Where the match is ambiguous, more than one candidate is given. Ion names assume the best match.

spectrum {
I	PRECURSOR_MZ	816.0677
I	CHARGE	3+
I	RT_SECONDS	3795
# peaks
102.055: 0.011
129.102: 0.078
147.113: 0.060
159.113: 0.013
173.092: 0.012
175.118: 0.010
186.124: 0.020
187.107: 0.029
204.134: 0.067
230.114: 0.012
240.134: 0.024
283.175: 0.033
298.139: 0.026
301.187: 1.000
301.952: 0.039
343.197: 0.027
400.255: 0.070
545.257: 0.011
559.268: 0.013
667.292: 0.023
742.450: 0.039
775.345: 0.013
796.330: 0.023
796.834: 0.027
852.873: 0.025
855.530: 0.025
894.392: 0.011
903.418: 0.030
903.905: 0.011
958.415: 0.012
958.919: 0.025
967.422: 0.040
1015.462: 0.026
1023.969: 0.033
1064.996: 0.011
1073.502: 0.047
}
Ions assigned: 147.113 y1 | 204.134 y2 | 301.187 y3 | 400.255 y4 | 742.450 y7 | 855.530 y8 | 187.107 b2 | 559.268 b5 | 775.345 b7 | 545.257 b10(2+) | 667.292 b12(2+) | 796.330 b14(2+) | 852.873 b15(2+) | 967.422 b17(2+) | 1023.969 b18(2+) | 1073.502 b19(2+) | 129.102 y1-18 | 186.124 y2-18 | 283.175 y3-18 | 298.139 b3-18 | 894.392 b16-18(2+) | 958.415 b17-18(2+) | 958.919 b17-17(2+) | 1015.462 b18-17(2+) | 1064.996 b19-17(2+) | 159.113 a2 | 230.114 TQ internal | 343.197 LTQ internal | 102.055 immonium E | 796.834 b14(2+)+i
Top hit: VSEKDSEKGEEDEELTQLVPGK
Posterior probability: 99%
Elemental formula: C102H168N26O43
Theoretical neutral mass: 2445.1759 Da
Precursor mass error: +2.2 ppm
Cleavages seen: 12 of 21
Source protein: GDP-fucose transporter 1 (GFT1, Q84L08)
Species: Arabidopsis thaliana
Order not shown by the fragments: V1-S2, E3-D5, S6-E7, K8-E10, E11-D12, T16-Q17

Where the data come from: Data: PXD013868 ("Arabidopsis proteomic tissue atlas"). The sample analysed here came from Arabidopsis thaliana. The sample: strain: Columbia-0; genotype: wild type. Protease used: trypsin. The measurements used Q Exactive HF as the mass spectrometer and HCD for fragmentation.